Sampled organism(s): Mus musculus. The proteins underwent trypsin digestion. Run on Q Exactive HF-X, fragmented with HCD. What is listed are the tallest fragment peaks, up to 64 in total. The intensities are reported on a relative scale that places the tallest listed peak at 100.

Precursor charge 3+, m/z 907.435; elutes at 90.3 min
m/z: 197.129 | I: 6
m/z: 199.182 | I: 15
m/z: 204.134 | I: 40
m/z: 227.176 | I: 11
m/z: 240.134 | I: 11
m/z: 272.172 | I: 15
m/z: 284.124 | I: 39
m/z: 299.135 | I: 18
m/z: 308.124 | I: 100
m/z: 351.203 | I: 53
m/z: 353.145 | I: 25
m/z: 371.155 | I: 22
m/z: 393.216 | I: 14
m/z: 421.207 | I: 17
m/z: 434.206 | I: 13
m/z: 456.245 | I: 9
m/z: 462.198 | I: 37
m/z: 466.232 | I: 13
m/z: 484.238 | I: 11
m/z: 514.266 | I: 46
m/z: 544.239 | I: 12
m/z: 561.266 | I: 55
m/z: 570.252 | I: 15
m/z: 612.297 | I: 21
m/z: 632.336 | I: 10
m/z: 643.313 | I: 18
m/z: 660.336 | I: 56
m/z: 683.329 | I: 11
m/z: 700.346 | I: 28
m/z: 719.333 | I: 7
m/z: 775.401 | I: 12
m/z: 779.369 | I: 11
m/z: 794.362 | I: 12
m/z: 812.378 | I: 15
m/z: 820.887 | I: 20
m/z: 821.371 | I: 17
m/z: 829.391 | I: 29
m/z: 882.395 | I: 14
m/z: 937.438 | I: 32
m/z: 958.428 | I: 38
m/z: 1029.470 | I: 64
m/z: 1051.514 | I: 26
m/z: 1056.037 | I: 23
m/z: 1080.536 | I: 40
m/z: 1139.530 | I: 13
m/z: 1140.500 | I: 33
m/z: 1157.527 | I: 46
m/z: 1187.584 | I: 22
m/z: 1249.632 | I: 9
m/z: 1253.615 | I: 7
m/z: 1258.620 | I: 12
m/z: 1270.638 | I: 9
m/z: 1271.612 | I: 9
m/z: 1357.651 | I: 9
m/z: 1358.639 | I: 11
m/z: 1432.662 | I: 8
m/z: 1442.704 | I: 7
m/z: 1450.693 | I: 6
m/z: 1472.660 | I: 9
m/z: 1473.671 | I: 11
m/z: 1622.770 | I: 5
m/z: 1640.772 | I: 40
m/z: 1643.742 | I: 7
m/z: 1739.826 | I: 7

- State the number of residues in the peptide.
  24 amino acid residues.

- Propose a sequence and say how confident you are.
  SGYIPSNYVVPADSIQAEEWYFGK
Chance of being right: 99%

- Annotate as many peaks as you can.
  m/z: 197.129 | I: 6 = int VP
m/z: 199.182 | I: 15 = unassigned
m/z: 204.134 | I: 40 = y2
m/z: 227.176 | I: 11 = unassigned
m/z: 240.134 | I: 11 = unassigned
m/z: 272.172 | I: 15 = unassigned
m/z: 284.124 | I: 39 = int PAD
m/z: 299.135 | I: 18 = int PSN
m/z: 308.124 | I: 100 = b3
m/z: 351.203 | I: 53 = y3
m/z: 353.145 | I: 25 = unassigned
m/z: 371.155 | I: 22 = int PADS
m/z: 393.216 | I: 14 = a4
m/z: 421.207 | I: 17 = b4
m/z: 434.206 | I: 13 = unassigned
m/z: 456.245 | I: 9 = unassigned
m/z: 462.198 | I: 37 = int PSNY
m/z: 466.232 | I: 13 = unassigned
m/z: 484.238 | I: 11 = int PADSI
m/z: 514.266 | I: 46 = y4
m/z: 544.239 | I: 12 = unassigned
m/z: 561.266 | I: 55 = int PSNYV
m/z: 570.252 | I: 15 = y9-18^2
m/z: 612.297 | I: 21 = int PADSIQ
m/z: 632.336 | I: 10 = unassigned
m/z: 643.313 | I: 18 = unassigned
m/z: 660.336 | I: 56 = int PSNYVV
m/z: 683.329 | I: 11 = y5-17
m/z: 700.346 | I: 28 = y5
m/z: 719.333 | I: 7 = b7
m/z: 775.401 | I: 12 = unassigned
m/z: 779.369 | I: 11 = unassigned
m/z: 794.362 | I: 12 = unassigned
m/z: 812.378 | I: 15 = unassigned
m/z: 820.887 | I: 20 = y14^2
m/z: 821.371 | I: 17 = unassigned
m/z: 829.391 | I: 29 = y6
m/z: 882.395 | I: 14 = b8
m/z: 937.438 | I: 32 = unassigned
m/z: 958.428 | I: 38 = y7
m/z: 1029.470 | I: 64 = y8
m/z: 1051.514 | I: 26 = unassigned
m/z: 1056.037 | I: 23 = unassigned
m/z: 1080.536 | I: 40 = b10
m/z: 1139.530 | I: 13 = y9-18
m/z: 1140.500 | I: 33 = y9-17
m/z: 1157.527 | I: 46 = y9
m/z: 1187.584 | I: 22 = unassigned
m/z: 1249.632 | I: 9 = unassigned
m/z: 1253.615 | I: 7 = unassigned
m/z: 1258.620 | I: 12 = unassigned
m/z: 1270.638 | I: 9 = unassigned
m/z: 1271.612 | I: 9 = unassigned
m/z: 1357.651 | I: 9 = y11
m/z: 1358.639 | I: 11 = unassigned
m/z: 1432.662 | I: 8 = b14-18
m/z: 1442.704 | I: 7 = unassigned
m/z: 1450.693 | I: 6 = b14
m/z: 1472.660 | I: 9 = y12
m/z: 1473.671 | I: 11 = y12+i
m/z: 1622.770 | I: 5 = y14-18
m/z: 1640.772 | I: 40 = y14
m/z: 1643.742 | I: 7 = unassigned
m/z: 1739.826 | I: 7 = y15

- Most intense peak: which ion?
  m/z 308.124, ion b3, the first 3 residues (SGY), charge 1+.

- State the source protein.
  Tyrosine-protein kinase Yes (Yes1, Q04736), residues 137 to 160.

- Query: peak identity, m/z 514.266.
  m/z 514.266 is identified as y4, representing the last 4 residues (YFGK), charge 1+.

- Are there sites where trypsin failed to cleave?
  It has none.